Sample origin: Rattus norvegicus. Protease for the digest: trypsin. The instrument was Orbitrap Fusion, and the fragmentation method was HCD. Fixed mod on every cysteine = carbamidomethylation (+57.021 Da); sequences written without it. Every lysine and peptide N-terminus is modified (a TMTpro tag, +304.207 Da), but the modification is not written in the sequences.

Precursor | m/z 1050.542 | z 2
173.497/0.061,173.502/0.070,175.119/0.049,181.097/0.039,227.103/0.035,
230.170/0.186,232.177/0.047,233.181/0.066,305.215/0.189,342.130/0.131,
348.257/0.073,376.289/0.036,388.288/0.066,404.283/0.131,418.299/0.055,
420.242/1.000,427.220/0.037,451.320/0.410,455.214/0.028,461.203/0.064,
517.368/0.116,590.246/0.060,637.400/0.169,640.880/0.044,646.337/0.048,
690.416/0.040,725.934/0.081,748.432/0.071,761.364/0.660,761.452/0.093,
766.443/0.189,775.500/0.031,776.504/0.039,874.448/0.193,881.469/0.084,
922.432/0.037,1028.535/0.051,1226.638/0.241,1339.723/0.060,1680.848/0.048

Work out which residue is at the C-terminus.
The residue is lysine (K).

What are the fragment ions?
227.10: int PE, 305.22: whole tag, 342.13: int PED, 420.24: b1, 427.22: int DIPT, 451.32: y1, 455.21: int PEDI, 461.20: int PTFD, 590.25: int PTFDE, 637.40: y2, 646.34: b3, 748.43: y3-H2O, 761.36: b4, 766.44: y3, 874.45: b5, 881.47: y4, 1028.54: y5, 1226.64: y7, 1339.72: y8, 1680.85: y11

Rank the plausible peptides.
DPEDIPTFDEWK 99%

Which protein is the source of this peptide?
SUN domain-containing ossification factor (Suco, Q710E6), residues 264 to 275.

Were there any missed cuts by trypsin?
Zero missed sites.

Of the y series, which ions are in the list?
y1, y2, y3, y4, y5, y7, y8 and y11.